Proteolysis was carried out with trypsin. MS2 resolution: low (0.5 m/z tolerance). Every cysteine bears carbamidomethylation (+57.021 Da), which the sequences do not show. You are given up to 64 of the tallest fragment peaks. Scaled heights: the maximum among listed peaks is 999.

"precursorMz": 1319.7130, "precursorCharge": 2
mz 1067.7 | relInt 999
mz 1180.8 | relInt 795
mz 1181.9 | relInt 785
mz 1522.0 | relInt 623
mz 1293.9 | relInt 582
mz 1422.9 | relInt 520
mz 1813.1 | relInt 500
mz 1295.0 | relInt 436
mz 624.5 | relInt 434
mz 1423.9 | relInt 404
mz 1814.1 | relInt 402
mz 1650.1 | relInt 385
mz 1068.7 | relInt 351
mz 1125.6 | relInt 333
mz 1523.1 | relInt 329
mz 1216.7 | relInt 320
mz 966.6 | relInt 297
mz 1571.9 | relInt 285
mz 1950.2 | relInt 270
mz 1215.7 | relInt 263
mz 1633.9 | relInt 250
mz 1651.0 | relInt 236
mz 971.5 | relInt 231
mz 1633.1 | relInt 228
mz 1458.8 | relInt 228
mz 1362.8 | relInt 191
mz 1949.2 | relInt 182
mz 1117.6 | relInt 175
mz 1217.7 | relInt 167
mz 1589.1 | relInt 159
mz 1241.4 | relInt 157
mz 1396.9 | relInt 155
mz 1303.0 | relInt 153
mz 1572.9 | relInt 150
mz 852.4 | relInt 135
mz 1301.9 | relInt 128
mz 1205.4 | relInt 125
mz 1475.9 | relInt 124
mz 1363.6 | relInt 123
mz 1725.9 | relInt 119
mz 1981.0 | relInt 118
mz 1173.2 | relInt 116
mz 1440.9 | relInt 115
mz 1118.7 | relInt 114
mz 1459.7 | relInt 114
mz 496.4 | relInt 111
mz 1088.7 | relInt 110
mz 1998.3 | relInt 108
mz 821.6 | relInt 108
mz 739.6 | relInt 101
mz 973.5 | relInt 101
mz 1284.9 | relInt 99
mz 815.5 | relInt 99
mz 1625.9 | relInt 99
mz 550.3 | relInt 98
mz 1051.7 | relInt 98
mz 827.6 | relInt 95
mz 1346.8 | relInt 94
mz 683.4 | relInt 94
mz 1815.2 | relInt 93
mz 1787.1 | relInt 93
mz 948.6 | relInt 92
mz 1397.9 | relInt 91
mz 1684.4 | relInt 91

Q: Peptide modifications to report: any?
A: Yes - a heavy SILAC label on K7 and a heavy SILAC label on R22.

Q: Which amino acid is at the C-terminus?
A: Arginine [R].

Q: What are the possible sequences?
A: YILGQDK[Label:13C(6)15N(2)]YQVELLTNLDQLPTR[Label:13C(6)15N(4)] 0.99

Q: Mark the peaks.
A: 496.4: y4; 624.5: y5; 739.6: y6; 948.6: y8-H2O; 966.6: y8; 971.5: b8-H2O; 1067.7: y9; 1068.7: y9 isotope; 1117.6: b9; 1118.7: b9 isotope; 1180.8: y10; 1216.7: b10; 1217.7: b10 isotope; 1293.9: y11; 1295.0: y11 isotope; 1422.9: y12; 1423.9: y12 isotope; 1440.9: b12-H2O; 1458.8: b12; 1459.7: b12 isotope; 1522.0: y13; 1523.1: y13 isotope; 1571.9: b13; 1572.9: b13 isotope; 1633.1: y14-NH3; 1633.9: y14-NH3 isotope; 1650.1: y14; 1651.0: y14 isotope; 1787.1: b15; 1813.1: y15; 1814.1: y15 isotope; 1949.2: y16; 1950.2: y16 isotope

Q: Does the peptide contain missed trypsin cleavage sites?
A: No missed sites.

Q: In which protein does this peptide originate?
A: Uncharacterized protein (NWMN_0347, A0A0H3K6W6), residues 200 to 221.

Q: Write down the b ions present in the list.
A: b9, b10, b12, b13 and b15.

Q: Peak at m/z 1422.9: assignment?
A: The identity of the m/z 1422.9 peak is y12: the last 12 residues (ELLTNLDQLPTR), charge 1+.